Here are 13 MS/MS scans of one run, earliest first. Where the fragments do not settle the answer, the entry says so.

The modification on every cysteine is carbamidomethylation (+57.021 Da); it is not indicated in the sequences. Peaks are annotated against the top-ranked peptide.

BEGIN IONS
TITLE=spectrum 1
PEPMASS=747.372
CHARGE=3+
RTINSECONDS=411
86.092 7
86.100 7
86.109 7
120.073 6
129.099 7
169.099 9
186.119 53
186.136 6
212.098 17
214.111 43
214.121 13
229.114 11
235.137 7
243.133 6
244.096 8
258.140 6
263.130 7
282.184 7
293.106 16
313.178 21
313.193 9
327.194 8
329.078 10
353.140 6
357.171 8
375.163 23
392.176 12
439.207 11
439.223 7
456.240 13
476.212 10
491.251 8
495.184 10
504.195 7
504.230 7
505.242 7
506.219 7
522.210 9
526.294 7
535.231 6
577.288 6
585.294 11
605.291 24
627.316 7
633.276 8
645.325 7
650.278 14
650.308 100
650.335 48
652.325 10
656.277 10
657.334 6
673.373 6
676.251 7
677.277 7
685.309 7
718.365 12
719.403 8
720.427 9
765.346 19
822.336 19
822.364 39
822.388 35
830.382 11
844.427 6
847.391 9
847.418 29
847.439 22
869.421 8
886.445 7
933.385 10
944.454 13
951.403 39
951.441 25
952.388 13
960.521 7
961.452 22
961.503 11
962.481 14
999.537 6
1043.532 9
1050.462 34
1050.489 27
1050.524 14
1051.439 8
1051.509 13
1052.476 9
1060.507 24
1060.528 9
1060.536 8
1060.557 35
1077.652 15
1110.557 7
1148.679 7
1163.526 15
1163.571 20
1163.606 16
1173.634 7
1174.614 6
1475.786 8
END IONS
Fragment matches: none made
Candidates, best first: unidentified

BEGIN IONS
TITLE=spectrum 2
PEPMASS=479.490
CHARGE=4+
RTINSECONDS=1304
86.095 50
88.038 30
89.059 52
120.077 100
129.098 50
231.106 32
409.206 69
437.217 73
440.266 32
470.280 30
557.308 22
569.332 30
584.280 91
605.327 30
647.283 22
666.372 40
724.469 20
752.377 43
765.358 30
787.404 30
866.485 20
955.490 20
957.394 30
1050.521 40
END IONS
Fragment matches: none made
Candidates, best first: no reliable match

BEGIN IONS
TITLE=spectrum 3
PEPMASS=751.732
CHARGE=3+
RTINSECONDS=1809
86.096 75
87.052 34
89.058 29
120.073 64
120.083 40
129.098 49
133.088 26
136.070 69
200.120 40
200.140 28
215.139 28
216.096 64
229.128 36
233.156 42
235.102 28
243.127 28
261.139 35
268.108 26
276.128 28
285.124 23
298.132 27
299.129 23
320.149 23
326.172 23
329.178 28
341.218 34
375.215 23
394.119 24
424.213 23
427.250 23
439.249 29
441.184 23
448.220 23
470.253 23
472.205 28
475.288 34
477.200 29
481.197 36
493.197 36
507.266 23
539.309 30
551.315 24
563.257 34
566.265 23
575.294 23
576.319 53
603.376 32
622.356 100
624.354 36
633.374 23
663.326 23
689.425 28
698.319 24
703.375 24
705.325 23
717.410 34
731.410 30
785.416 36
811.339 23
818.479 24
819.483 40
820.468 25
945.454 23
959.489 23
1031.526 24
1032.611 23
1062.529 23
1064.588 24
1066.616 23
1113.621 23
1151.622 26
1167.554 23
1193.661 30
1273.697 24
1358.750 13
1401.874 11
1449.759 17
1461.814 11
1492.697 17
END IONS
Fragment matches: none made
Candidates, best first: no peptide assigned

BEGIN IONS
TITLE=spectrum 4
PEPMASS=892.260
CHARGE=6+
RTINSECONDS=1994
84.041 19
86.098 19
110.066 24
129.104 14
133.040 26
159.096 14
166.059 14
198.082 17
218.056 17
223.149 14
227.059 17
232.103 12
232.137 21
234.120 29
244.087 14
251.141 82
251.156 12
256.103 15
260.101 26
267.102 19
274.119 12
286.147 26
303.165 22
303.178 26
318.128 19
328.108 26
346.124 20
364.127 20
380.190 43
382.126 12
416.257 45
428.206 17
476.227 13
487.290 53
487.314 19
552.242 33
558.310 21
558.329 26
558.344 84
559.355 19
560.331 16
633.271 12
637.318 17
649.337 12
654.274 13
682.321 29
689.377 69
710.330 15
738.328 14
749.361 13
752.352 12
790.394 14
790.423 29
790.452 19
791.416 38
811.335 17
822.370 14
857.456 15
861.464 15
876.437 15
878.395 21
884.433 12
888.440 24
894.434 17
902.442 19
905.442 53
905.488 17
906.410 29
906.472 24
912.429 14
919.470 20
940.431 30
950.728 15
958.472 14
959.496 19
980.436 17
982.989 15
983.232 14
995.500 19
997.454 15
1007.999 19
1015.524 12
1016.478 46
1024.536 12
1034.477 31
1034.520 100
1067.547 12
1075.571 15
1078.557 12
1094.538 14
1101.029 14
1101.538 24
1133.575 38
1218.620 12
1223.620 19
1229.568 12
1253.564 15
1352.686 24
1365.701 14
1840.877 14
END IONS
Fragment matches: none made
Candidates, best first: unknown

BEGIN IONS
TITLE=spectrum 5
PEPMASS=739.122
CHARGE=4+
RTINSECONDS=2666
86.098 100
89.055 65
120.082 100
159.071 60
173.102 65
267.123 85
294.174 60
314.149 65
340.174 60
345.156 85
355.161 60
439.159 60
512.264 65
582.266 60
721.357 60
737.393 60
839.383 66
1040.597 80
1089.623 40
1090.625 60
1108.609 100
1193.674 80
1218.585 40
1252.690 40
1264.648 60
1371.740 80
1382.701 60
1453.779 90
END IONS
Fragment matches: none made
Candidates, best first: no confident match

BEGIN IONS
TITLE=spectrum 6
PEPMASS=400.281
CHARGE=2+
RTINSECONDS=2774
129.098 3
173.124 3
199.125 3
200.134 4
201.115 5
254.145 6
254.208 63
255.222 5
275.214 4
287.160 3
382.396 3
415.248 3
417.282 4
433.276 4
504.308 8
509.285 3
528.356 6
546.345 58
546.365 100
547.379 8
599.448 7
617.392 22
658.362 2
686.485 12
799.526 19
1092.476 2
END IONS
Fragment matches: none made
Candidates, best first: no peptide assigned

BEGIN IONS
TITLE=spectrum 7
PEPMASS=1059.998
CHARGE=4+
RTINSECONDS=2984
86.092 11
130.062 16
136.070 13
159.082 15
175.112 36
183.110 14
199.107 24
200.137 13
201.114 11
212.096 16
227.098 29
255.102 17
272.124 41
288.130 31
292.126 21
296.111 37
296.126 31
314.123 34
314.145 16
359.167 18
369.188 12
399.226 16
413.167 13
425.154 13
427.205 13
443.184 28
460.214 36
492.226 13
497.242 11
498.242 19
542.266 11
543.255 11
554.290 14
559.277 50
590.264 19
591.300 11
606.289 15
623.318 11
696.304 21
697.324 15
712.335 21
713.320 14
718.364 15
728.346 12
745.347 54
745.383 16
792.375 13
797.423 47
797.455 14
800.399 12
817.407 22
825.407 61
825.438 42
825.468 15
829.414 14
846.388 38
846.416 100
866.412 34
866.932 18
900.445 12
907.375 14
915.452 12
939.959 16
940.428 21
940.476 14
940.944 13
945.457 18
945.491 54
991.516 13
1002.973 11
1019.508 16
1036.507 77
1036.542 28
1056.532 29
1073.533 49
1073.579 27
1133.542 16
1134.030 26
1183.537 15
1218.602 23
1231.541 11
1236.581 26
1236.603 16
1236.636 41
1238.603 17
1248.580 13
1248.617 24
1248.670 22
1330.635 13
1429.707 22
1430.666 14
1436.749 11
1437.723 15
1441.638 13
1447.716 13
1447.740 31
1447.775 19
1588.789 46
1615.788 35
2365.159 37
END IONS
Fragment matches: none made
Candidates, best first: no reliable match

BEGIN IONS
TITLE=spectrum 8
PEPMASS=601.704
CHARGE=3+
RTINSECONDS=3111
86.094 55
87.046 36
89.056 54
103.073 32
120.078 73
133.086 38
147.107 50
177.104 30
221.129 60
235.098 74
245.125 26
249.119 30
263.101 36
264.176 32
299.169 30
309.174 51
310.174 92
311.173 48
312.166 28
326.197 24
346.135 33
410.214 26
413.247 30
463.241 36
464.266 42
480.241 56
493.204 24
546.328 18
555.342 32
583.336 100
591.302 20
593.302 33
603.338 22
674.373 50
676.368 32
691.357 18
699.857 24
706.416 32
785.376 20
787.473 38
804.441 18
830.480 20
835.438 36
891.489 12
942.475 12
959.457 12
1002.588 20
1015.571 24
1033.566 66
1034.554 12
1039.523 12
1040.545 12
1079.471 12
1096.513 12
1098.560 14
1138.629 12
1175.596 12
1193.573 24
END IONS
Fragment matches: none made
Candidates, best first: unidentified

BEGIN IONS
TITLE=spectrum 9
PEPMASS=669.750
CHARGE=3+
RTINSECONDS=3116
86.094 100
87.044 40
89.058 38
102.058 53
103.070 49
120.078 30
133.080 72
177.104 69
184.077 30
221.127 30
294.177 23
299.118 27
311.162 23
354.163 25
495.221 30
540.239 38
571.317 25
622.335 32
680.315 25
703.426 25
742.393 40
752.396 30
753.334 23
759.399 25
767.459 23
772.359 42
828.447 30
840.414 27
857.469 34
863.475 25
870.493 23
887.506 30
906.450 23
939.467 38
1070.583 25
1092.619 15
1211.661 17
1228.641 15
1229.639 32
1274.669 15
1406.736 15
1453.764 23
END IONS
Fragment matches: none made
Candidates, best first: no confident match

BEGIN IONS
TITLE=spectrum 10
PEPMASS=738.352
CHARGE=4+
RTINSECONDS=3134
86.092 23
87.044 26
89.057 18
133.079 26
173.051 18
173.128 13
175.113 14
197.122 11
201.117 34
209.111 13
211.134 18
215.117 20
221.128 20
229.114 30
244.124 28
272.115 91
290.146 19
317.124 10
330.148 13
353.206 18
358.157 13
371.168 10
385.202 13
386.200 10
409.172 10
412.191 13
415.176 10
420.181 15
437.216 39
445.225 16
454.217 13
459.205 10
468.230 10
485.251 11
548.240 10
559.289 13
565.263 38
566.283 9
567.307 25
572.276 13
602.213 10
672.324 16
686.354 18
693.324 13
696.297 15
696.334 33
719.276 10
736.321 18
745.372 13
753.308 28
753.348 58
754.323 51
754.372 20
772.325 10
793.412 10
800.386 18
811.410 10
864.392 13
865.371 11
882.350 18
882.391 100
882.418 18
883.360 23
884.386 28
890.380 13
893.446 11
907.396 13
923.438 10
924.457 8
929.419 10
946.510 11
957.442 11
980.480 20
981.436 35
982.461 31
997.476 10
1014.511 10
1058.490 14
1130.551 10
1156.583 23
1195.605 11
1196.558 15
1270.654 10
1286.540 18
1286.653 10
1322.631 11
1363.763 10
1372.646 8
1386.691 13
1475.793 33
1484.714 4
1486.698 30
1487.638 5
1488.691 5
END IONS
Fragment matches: none made
Candidates, best first: no peptide assigned

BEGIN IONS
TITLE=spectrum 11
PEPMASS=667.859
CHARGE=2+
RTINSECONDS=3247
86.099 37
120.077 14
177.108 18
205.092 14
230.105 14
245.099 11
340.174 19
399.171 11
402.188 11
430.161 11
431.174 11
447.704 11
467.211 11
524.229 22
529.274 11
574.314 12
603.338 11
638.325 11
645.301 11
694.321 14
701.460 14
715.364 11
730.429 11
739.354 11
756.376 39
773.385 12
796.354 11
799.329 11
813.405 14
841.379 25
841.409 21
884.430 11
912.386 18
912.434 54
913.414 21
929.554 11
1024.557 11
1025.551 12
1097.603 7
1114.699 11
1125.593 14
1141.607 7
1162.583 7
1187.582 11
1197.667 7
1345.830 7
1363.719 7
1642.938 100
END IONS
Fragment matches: none made
Candidates, best first: unidentified

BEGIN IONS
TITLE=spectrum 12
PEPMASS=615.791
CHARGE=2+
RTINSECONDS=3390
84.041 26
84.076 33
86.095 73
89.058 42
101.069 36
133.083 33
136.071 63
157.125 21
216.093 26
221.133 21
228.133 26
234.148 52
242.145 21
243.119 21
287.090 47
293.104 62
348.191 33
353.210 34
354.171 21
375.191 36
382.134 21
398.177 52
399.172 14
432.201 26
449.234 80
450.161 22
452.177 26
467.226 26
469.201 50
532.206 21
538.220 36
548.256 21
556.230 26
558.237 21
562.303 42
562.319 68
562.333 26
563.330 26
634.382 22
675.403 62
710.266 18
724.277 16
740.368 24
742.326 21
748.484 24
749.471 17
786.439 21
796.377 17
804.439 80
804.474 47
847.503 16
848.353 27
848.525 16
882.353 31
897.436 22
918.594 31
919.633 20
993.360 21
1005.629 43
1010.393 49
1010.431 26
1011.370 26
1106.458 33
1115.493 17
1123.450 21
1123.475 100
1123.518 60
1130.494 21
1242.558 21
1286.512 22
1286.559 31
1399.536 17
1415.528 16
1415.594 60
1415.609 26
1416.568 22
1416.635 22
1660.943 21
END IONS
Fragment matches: none made
Candidates, best first: no confident match

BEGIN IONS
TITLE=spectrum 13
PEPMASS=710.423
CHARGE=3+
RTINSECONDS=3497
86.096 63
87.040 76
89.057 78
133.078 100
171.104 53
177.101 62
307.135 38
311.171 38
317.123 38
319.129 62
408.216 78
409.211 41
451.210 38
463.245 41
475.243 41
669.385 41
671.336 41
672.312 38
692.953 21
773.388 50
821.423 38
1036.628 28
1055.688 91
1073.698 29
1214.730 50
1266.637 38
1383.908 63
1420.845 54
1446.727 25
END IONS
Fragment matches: none made
Candidates, best first: no peptide assigned

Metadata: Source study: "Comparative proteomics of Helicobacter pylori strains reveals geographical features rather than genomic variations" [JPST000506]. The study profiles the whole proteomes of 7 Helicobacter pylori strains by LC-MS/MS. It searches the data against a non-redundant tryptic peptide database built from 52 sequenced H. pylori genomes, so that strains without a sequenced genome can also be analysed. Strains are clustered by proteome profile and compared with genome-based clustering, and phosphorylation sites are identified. The protease used was trypsin.